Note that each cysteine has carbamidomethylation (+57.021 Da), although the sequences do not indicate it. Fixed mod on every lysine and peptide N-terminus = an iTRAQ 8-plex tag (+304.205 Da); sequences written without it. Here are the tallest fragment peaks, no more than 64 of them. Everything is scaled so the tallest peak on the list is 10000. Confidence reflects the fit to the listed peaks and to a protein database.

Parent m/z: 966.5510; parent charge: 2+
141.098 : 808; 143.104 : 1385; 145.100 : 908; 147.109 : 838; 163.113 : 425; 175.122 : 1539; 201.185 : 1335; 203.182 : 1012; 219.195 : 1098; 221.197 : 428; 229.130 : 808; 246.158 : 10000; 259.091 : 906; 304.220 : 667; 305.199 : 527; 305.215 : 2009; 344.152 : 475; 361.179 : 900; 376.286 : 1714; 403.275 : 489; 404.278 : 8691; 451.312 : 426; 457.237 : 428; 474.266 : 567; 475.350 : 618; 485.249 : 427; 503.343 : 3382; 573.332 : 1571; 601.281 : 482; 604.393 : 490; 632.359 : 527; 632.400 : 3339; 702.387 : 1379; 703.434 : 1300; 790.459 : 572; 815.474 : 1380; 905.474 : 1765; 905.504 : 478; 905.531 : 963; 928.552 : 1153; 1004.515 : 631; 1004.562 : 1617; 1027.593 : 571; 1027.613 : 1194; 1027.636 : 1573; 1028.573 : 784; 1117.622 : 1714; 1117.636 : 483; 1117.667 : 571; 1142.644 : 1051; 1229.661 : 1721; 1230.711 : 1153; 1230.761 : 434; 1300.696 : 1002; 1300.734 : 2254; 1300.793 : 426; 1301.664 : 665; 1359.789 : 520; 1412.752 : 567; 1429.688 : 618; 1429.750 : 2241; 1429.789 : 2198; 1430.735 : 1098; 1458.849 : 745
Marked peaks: 175.122: y1 +R, 246.158: y2 +A, 361.179: y3 +D, 474.266: y4 +L, 573.332: y5 +V, 702.387: y6 +E, 815.474: y7 +L, 928.552: y8 +I, 1027.613: y9 +V, 1142.644: y10 +D, 1229.661: y11 +S, 1300.696: y12 +A, 1429.750: y13 +E, 404.278: b1 +V, 503.343: b2 +V, 632.400: b3 +E, 703.434: b4 +A, 790.459: b5 +S, 905.474: b6 +D, 1004.562: b7 +V, 1117.636: b8 +I, 1230.711: b9 +L, 1359.789: b10 +E, 1458.849: b11 +V, 229.130: y2-NH3, 344.152: y3-NH3, 457.237: y4-NH3, 1412.752: y13-NH3, 376.286: a1, 475.350: a2, 604.393: a3
Ranked matches:
* VVEASDVILEVLDAR	near certain, 99%
PTMs: only the fixed ones
Elemental formula: C78[13C]7H146N21[15N]O28
Precursor mass error: -0.4 ppm
Matched intensity: 65%
Bonds covered: 14 of 14
Measured neutral mass: 1931.087 Da
Stretches of unproven order: none

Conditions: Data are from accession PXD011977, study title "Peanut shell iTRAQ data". The sample was obtained from Arachis hypogaea. Conditions of this sample: run type: fraction series; material: shell; extract: high-pH reversed-phase peptide fraction; itraq channels: mixed treatment conditions. Protein cleavage by trypsin. The spectra were recorded on TripleTOF 5600.